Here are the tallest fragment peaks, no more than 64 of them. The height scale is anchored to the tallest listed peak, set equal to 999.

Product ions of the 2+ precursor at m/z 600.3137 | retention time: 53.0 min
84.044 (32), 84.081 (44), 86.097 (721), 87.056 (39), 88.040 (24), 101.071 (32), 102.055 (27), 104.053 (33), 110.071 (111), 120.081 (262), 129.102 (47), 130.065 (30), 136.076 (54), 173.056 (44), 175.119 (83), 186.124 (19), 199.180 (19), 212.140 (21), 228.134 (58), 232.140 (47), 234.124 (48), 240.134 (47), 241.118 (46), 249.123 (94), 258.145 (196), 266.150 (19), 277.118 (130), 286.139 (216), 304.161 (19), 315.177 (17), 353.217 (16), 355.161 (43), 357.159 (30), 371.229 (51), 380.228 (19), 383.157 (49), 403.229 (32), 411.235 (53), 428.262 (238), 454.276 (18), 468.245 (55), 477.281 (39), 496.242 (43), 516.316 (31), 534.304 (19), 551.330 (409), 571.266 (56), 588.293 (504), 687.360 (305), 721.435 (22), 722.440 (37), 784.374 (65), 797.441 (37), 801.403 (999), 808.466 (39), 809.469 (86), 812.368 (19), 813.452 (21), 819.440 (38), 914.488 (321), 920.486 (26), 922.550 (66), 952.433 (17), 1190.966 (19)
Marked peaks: y(1) +R (175.119), y(2) +G (232.140), y(4) +PV (428.262), y(5) +C(cam) (588.293), y(6) +V (687.360), y(7) +N (801.403), y(8) +I (914.488), b(2) +N(deam)G (173.056), b(3) +L (286.139), y(4)-NH3 (411.235), y(5)-NH3 (571.266), y(7)-NH3 (784.374), b(5)-NH3 (496.242), a(1) (88.040), a(3) (258.145), int. IN (228.134), int. VC(cam)P (357.159), immonium L/I (86.097), immonium N (87.056)
Match: N(deam)GLINVC(cam)PVGR [98%]
Error: +0.0 ppm
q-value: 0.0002
Organism: Schistosoma mansoni
Precursor neutral mass: 1198.613 Da
Order taken from the database: N1-G2, P8-V9

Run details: The sample derives from Schistosoma mansoni. Conditions of this sample: material: esophageal fragment; time: adult, 45 days after mouse infection. Cleaved with trypsin.